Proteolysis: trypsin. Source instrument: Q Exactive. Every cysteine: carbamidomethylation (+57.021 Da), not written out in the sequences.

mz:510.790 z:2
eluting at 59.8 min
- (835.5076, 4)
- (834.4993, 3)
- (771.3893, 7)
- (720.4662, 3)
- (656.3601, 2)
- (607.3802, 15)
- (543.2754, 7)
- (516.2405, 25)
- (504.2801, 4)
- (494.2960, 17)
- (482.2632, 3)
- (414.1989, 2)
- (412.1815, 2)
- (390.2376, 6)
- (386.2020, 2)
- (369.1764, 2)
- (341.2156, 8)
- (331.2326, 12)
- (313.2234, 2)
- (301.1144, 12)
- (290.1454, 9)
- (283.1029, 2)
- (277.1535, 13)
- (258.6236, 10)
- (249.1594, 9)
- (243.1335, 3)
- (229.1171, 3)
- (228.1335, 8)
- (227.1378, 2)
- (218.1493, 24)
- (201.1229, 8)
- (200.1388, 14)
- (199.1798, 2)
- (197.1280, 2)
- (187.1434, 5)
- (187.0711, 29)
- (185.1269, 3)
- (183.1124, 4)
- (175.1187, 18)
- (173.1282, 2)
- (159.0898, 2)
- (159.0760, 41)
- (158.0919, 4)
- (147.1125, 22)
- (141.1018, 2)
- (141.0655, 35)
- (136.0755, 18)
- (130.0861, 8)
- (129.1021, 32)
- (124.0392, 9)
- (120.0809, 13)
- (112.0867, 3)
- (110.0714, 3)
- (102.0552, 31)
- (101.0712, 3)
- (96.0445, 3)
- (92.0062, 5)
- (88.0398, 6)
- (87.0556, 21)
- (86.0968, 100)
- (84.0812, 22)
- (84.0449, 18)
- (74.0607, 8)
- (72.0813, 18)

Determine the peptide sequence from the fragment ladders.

A neutral mass of 1019.565 Da follows from the precursor at m/z 510.790 with charge 2+.

y ladder from the C-terminus, baseline water + proton = 19.018:
y1 147.1125: +128.0947 = K
y2 218.1493: +71.0368 = A
y3 331.2326: +113.0833 = L/I
y4 494.2960: +163.0634 = Y
y5 607.3802: +113.0842 = L/I
y6 720.4662: +113.0860 = L/I
y7 834.4993: +114.0331 = N
Subtracting the last y ion from MH+: 186.07 = possibly W, or A + D, or E + G

b ions: N-terminus first, starting mass one proton (1.007):
b ion 187.0711: +186.0638 = possibly W, or A + D, or E + G
b ion 301.1144: +114.0433 = N
b ion 414.1989: +113.0845 = L/I

Result: <186.0638>NLLYLAK, incomplete where a mass is shown. Any L could be I.

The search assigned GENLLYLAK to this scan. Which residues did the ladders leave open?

Gap 186.0638 -> GE (186.064)
Whole peptide: calculated 1019.565 Da, measured 1019.565.

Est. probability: 99%
Peak assignments: L/I immonium (86.0968), a2 (159.0760), y1-H2O (129.1021), E immonium (102.0552), b2 (187.0711), y2 (218.1493), K-NH3 immonium (84.0812), y1 (147.1125), N immonium (87.0556), E-H2O immonium (84.0449), Y immonium (136.0755), y4 (494.2960), y5 (607.3802), y2-H2O (200.1388), LY internal (277.1535), y3 (331.2326), b3 (301.1144), LY-CO internal (249.1594), NLL internal (341.2156), y2-NH3 (201.1229), y1-NH3 (130.0861), NL internal (228.1335), LLY internal (390.2376), NLLY internal (504.2801), y7 (834.4993), y6 (720.4662), LA internal (185.1269), b3-H2O (283.1029), y3-H2O (313.2234), b4 (414.1989), a4 (386.2020)